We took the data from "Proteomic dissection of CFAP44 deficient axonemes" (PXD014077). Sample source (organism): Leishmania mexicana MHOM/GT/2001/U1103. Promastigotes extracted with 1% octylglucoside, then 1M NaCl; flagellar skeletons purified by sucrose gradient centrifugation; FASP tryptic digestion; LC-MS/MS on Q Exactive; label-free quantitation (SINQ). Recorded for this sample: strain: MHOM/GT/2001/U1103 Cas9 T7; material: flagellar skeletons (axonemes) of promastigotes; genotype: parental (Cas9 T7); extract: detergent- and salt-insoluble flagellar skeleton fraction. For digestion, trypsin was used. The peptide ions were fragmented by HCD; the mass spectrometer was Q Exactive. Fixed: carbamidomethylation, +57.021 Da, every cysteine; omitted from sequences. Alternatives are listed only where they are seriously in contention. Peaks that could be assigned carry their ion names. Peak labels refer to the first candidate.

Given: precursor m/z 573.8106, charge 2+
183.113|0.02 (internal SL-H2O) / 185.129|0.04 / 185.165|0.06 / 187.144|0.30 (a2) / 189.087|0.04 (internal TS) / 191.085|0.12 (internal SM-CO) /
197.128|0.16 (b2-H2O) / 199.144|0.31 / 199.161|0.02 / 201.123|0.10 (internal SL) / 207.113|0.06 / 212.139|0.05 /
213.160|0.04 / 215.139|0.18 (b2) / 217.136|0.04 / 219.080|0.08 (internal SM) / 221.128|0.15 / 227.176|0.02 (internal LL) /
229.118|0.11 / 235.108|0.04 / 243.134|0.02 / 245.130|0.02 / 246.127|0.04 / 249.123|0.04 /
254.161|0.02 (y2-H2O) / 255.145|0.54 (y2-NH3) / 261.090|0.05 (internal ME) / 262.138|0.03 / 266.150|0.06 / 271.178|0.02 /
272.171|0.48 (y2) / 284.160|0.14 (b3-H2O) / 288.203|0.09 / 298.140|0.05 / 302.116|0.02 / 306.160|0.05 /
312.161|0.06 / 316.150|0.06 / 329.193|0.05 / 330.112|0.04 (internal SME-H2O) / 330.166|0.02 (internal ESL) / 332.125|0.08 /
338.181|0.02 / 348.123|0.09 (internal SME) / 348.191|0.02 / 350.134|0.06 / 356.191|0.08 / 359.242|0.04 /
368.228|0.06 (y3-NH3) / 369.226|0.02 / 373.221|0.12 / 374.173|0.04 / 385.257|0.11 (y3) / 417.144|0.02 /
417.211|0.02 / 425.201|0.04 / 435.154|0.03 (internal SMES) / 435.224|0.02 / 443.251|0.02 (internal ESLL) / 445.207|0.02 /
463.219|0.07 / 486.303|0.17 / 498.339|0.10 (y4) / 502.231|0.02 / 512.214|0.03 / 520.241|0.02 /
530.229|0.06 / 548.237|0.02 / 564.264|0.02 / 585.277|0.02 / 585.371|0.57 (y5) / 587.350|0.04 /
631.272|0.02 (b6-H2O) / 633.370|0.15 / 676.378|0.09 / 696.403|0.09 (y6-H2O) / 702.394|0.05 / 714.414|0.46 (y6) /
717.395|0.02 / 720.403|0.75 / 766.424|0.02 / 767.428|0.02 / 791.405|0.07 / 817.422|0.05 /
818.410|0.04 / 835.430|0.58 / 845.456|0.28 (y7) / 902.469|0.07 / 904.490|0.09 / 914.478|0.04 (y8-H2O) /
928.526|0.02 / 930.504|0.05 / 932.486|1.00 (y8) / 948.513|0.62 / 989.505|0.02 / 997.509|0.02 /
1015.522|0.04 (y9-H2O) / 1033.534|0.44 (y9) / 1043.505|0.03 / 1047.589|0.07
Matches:
- ITSMESLLPR - high
Mods: none | Chemical formula: C49H87N13O16S | Mass error: -4.2 ppm | Bonds covered: 8 of 9 | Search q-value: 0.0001 | Taxon: Leishmania mexicana | Order not fixed by the main ion series: P9-R10
Another precursor seems to contribute: VVIDSFITPR, 2+, precursor 573.83. Ions: b2 199.144, y3 373.221, y4 486.303, y5 633.370, y6 720.403, y7 835.430, y8 948.513, y9 1047.589